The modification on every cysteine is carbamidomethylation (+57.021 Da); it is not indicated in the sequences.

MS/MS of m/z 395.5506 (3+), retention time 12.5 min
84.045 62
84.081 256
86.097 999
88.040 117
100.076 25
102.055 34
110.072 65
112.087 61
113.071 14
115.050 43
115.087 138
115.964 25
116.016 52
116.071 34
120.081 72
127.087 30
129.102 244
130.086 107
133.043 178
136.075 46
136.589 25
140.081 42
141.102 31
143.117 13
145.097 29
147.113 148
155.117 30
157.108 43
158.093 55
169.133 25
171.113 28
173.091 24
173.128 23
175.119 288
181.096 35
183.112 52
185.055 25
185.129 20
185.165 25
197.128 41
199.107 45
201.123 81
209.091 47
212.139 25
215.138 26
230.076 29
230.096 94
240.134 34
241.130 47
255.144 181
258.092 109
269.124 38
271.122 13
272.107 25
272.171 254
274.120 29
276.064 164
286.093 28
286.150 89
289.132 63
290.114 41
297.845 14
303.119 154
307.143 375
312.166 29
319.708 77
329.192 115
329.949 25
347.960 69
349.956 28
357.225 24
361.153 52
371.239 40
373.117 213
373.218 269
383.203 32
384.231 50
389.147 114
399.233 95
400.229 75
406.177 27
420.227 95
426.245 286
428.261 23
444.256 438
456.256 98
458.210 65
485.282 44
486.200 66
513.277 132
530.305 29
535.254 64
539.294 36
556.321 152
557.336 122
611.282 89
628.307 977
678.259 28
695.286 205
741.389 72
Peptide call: RELGGDLATPR
ID confidence: 0.99
Not ruled out: n/a
Precursor error: -0.8 ppm
Explained intensity: 52%
Backbone bonds with an ion: 9 of 10
Species: Homo sapiens
Termini: one end was not made by the enzyme
Order taken from the database: R1-E2
Peak identities: immonium E-H2O (84.045), immonium L/I (86.097), immonium D (88.040), immonium E (102.055), immonium R-NH3 (112.087), internal GG (115.050), y2²⁺ (136.589), internal LG-CO (143.117), internal AT-CO (145.097), y1-H2O (157.108), y1-NH3 (158.093), internal LG (171.113), internal AT (173.091), y1 (175.119), internal TP-H2O (181.096), internal LA (185.129), internal TP (199.107), internal GGD (230.076), y2-NH3 (255.144), b2-NH3 (269.124), y2 (272.171), b2 (286.150), a3 (371.239), y3 (373.218), b3 (399.233), y4-H2O (426.245), a4 (428.261), y4 (444.256), b4 (456.256), a5 (485.282), b5 (513.277), y5 (557.336), b6-NH3 (611.282), b6 (628.307), b7 (741.389)

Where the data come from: Organism(s): Homo sapiens. The study surveys proteins other than human chorionic gonadotrophin in commercial hCG pharmaceutical formulations. Several batches of urine-derived products and one recombinant product were digested and analysed by shotgun proteomics to identify contaminating urinary proteins. The digest was prepared with trypsin. Fragment spectra were generated by HCD and measured on Q Exactive.